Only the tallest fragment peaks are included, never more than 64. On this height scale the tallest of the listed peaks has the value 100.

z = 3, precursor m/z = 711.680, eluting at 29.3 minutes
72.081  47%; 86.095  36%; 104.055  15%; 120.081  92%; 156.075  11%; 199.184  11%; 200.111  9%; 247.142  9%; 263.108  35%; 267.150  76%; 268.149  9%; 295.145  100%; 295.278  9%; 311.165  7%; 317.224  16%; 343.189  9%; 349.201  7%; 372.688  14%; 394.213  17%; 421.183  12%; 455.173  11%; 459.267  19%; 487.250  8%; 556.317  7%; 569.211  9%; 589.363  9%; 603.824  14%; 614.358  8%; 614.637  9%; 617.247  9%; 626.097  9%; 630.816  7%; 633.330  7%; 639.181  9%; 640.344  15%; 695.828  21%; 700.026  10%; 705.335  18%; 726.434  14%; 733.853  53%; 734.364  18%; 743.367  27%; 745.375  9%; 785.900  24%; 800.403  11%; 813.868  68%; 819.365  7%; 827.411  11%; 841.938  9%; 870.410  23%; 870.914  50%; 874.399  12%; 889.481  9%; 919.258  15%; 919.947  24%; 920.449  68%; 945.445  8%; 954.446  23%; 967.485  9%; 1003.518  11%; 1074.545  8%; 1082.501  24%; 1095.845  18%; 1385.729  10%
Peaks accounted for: 743.37 y6, 874.40 y7, 945.45 y8, 1082.50 y9, 705.34 y12^2+, 733.85 y13^2+, 813.87 y14^2+, 870.41 y15^2+, 919.95 y16^2+, 295.15 b2, 394.21 b3, 695.83 b12^2+, 343.19 y2-18, 267.15 a2, 247.14 internal FV, 72.08 Imm-V, 86.10 Imm-L/I, 104.06 Imm-M, 120.08 Imm-F
Leading candidate: FFVLC(cam)GDLVHAMPGMPWR (confident, 99%)
Mods: carbamidomethylation on C5
Chemical formula: C99H145N25O22S3
Intensity explained: 52%
Bond coverage: 9 of 17
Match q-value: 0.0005
Stretches of unproven order: D7-V9, P13-R18

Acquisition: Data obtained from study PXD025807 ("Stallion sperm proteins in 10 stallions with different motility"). Biological source: Equus caballus. Experimental condition: material: spermatozoa; method: reversed-phase UHPLC, positive ESI, Q-TOF, auto MS/MS, label-free. Digestion protease: trypsin. Frag. method: CID.